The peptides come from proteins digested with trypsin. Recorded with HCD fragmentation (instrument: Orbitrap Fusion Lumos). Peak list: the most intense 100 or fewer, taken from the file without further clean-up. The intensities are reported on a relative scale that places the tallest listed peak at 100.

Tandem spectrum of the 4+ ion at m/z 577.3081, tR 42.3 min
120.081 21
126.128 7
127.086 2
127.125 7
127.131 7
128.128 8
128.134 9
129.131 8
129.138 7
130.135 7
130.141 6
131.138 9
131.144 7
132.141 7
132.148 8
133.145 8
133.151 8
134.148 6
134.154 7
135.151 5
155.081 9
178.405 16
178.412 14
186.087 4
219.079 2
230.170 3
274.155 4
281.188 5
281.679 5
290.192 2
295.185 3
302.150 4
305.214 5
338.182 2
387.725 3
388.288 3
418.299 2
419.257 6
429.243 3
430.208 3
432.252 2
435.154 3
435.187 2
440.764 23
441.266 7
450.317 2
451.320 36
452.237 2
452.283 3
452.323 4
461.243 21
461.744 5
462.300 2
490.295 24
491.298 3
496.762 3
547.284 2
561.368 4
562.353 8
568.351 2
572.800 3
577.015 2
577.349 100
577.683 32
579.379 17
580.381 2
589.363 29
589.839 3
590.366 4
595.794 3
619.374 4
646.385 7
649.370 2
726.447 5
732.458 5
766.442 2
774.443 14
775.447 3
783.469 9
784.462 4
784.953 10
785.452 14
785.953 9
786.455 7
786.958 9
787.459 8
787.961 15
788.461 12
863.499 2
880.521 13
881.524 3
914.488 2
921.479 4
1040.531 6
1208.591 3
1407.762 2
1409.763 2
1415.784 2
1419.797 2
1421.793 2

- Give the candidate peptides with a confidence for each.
  [+304.2071]-NAVGQM[+15.9949]ATDFAPGFQK[+304.2071]
Match confidence: very strong, 99%

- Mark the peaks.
  451.320 y1
579.379 y2
290.192 y2(2+)
726.447 y3
783.469 y4
880.521 y5
440.764 y5(2+)
419.257 b1
490.295 b2
589.363 b3
646.385 b4
774.443 b5
921.479 b6
1208.591 b9
562.353 y2-NH3
281.679 y2-NH3(2+)
766.442 y4-NH3
863.499 y5-NH3
432.252 y5-NH3(2+)
462.300 a2
561.368 a3
572.800 precursor-H2O(4+)
127.086 int. PG-CO
155.081 int. PG
186.087 int. GQ
219.079 int. M[+15.9949]A
302.150 int. PGF
430.208 int. PGFQ
435.154 int. M[+15.9949]ATD
435.187 int. ATDF
120.081 immonium F
305.214 tag ion
126.128 reporter ion
127.125 reporter ion
127.131 reporter ion
128.128 reporter ion
128.134 reporter ion
129.131 reporter ion
129.138 reporter ion
130.135 reporter ion
130.141 reporter ion
131.138 reporter ion
131.144 reporter ion
132.141 reporter ion
132.148 reporter ion
133.145 reporter ion
133.151 reporter ion
134.148 reporter ion
134.154 reporter ion
135.151 reporter ion
441.266 y5(2+) M+1
452.323 y1 M+1
491.298 b2 M+1
580.381 y2 M+1
590.366 b3 M+1
775.447 b5 M+1
881.524 y5 M+1

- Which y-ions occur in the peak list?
  y1, y2, y3, y4 and y5.